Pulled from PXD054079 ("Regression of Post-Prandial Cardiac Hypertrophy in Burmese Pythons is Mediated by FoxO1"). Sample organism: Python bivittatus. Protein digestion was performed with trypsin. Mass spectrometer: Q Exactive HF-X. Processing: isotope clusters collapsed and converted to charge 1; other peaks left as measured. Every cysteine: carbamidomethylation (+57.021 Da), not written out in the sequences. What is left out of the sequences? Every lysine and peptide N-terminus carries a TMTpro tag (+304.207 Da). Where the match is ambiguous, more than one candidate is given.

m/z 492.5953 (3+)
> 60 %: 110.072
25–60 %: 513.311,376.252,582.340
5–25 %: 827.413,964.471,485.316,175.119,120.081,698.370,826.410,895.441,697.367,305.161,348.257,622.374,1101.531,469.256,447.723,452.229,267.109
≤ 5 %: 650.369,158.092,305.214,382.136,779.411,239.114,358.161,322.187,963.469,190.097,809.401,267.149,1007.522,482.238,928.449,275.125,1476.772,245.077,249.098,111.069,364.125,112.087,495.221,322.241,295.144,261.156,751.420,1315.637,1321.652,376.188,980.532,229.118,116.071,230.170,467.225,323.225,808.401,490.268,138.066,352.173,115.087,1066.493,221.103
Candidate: AHHEDIFFR (high, 99%)
Mods: only the fixed ones | Chemical formula: C62[13C]7H99N17[15N]2O17 | Calculated mass: 1474.7642 Da | Error: -0.1 ppm | Intensity explained: 78% | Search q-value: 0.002 | Source protein: Pentraxin family member (LOC103048870, A0A9F5IMP3) | Neutral mass: 1474.764 Da | Order taken from the database: none
Peak labels:
H immonium: 110.072
R-NH3 immonium: 112.087
F immonium: 120.081
y1-NH3: 158.092
y1: 175.119
int DI: 229.118
int HE-CO: 239.114
int ED: 245.077
int HE-H2O: 249.098
int IF: 261.156
int HE: 267.109
int FF-CO: 267.149
int HH: 275.125
int FF: 295.144
y2-NH3: 305.161
tag ion: 305.214
y2: 322.187
a1: 348.257
int EDI: 358.161
int HED-H2O: 364.125
int DIF: 376.188
b1: 376.252
int HED: 382.136
b5 2+: 447.723
y3-NH3: 452.229
y3: 469.256
y7 2+: 482.238
a2: 485.316
int HEDI: 495.221
b2: 513.311
y4: 582.340
a3: 622.374
b3: 650.369
y5: 697.367
a4: 751.420
b4: 779.411
y6-H2O: 808.401
y6: 826.410
y7: 963.469
b6: 1007.522